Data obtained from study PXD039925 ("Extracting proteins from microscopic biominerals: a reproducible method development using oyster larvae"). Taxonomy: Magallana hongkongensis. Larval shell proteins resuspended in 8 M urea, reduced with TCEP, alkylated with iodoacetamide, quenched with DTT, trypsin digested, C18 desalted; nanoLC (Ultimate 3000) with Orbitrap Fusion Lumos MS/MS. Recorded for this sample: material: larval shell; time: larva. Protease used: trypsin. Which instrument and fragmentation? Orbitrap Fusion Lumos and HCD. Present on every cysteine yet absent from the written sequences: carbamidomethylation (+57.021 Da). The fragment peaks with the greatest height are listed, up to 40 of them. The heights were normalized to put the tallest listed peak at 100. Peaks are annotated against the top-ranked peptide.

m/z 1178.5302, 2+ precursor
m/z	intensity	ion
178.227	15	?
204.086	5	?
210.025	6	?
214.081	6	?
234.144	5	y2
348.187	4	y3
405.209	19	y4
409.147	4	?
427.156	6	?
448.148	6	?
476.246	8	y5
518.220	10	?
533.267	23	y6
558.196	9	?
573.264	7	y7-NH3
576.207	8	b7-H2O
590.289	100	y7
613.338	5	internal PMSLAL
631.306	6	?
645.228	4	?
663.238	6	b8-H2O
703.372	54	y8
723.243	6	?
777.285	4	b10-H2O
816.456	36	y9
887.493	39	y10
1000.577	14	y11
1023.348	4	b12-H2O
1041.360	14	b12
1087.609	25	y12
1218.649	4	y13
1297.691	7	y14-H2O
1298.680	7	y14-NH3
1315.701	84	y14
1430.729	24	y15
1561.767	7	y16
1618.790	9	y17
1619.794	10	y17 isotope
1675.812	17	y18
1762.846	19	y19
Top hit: GSASSGM(+15.99)SGGMDPMSLALLGGAGNSK (0.99)
Modified residues: oxidation on M7
Monoisotopic mass: 2355.0505 Da
Precursor error: -2.0 ppm
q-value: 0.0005
Neutral mass: 2355.046 Da
Order taken from the database: G1-M7, S25-K26